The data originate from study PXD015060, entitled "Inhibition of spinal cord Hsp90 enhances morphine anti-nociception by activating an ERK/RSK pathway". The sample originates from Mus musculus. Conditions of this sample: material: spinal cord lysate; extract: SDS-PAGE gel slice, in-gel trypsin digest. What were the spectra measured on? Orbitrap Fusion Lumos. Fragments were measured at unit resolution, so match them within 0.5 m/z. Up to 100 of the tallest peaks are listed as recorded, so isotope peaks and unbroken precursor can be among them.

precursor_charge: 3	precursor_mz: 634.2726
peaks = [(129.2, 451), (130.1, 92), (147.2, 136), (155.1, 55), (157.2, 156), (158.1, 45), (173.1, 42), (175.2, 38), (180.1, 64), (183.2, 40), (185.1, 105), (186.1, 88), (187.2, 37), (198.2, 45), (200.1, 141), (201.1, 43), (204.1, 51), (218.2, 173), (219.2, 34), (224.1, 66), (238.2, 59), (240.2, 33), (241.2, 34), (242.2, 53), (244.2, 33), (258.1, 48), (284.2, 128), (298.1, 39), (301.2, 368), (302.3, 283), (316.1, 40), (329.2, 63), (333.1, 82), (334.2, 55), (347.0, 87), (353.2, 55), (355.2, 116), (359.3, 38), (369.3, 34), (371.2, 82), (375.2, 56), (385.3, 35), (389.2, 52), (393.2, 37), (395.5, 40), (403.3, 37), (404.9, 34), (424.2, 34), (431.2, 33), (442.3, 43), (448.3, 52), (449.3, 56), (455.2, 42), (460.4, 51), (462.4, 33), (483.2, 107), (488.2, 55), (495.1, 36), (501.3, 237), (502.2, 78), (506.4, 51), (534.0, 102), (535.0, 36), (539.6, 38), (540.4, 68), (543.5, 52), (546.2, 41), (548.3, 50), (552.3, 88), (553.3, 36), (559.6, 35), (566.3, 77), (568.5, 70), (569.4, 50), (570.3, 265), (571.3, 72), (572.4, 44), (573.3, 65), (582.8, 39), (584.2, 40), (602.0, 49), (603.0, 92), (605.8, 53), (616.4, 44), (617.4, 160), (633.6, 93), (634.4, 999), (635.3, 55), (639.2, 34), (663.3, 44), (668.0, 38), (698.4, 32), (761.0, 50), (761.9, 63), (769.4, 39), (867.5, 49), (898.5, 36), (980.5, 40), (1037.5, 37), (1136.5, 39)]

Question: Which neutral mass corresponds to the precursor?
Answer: First m/z − 1.00728, then × 3: 1899.796 Da.

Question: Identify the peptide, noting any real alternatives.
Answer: SPGEAKS(+79.97)PAEAKS(+79.97)PGEAK, probability 98%

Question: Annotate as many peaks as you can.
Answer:
| m/z | ion |
|---|---|
| 147.2 | y1 |
| 218.2 | y2 |
| 501.3 | y5 |
| 867.5 | y8 |
| 582.8 | y11^2 |
| 185.1 | b2 |
| 242.2 | b3 |
| 371.2 | b4 |
| 442.3 | b5 |
| 617.4 | b12^2 |
| 129.2 | y1-18 |
| 200.1 | y2-18 |
| 329.2 | y3-18 |
| 483.2 | y5-18 |
| 698.4 | y7-98 |
| 385.3 | y8-98^2 |
| 224.1 | b3-18 |
| 424.2 | b5-18 |
| 552.3 | b6-18 |
| 639.2 | b7-98 |
| 568.5 | b12-98^2 |
| 157.2 | a2 |
| 534.0 | y11-98^2 or y10^2 |
| 570.3 | b6 or y6-98 |
| 602.0 | precursor-98^3 |
| 502.2 | y5 13C |